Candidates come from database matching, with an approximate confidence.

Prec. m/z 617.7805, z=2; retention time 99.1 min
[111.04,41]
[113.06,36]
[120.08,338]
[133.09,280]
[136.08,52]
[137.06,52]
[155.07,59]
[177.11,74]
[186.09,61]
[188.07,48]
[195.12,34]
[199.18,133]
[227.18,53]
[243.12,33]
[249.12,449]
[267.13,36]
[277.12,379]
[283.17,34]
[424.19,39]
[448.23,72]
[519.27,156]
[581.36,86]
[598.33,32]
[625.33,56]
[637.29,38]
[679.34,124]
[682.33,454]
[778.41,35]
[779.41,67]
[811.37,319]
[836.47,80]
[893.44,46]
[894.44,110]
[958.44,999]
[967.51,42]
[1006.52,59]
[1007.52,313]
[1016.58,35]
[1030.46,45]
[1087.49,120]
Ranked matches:
1) FEFEYASRW, probability 0.99
Calculated mass: 1233.5455 Da | Mass error: +0.8 ppm | Explained intensity: 62% | Cleavages seen: 7 of 8 | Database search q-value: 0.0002 | Protein match: Paraspeckle component 1 (PSPC1, Q8WXF1) | Position in protein: 271-279 | Organism: Homo sapiens | Neutral mass: 1233.546 Da
Interpreted peaks: immonium F at 120.08; immonium Y at 136.08; a2 at 249.12; b2 at 277.12; b3 at 424.19; y3 at 448.23; y4 at 519.27; y5 at 682.33; y6 at 811.37; y7 at 958.44; b8 at 1030.46; y8 at 1087.49

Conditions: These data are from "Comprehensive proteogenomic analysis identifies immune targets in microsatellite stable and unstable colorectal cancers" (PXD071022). The sample under study is from Homo sapiens. Experimental condition: material: primary tumor tissue (colon); clinical group: colorectal signet ring cell carcinoma; extract: HLA class I peptides (W6/32 immunoprecipitation). No protease was added before measurement. Analysis was carried out on Orbitrap Ascend.